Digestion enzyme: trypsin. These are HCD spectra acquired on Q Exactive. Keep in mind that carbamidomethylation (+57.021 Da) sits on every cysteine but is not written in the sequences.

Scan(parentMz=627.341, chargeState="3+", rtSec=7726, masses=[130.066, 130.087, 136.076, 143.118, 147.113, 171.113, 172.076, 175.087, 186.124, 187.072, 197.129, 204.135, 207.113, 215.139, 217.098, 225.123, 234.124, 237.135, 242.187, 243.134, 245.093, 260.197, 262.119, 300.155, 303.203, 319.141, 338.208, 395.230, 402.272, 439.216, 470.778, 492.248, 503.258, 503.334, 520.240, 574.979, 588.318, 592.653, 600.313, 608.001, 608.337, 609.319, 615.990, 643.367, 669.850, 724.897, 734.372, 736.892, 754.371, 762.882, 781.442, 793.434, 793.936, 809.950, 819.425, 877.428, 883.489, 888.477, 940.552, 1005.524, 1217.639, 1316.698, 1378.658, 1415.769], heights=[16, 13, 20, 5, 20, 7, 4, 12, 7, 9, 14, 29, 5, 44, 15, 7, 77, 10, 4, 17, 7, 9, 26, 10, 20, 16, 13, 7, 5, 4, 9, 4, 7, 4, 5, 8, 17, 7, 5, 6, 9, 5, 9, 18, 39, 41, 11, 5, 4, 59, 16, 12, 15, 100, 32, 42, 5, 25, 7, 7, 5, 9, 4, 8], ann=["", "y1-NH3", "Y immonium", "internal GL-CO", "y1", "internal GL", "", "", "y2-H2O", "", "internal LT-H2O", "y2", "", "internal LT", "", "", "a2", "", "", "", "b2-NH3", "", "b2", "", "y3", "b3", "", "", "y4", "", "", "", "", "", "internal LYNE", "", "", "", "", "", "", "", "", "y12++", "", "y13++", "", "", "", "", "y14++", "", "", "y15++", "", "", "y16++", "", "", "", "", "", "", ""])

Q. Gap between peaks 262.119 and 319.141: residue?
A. Between the peaks lies a gap of 57.022, matching glycine (G), for which the residue mass is 57.021.

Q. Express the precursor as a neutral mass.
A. 1879.001 Da, where the mass equals 3 times (m/z − 1.00728).

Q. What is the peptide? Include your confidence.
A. NFGLYNERVGNLTVVGK (99%)

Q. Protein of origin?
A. Aspartate aminotransferase, cytoplasmic (Got1, P05201), residues 260 to 276.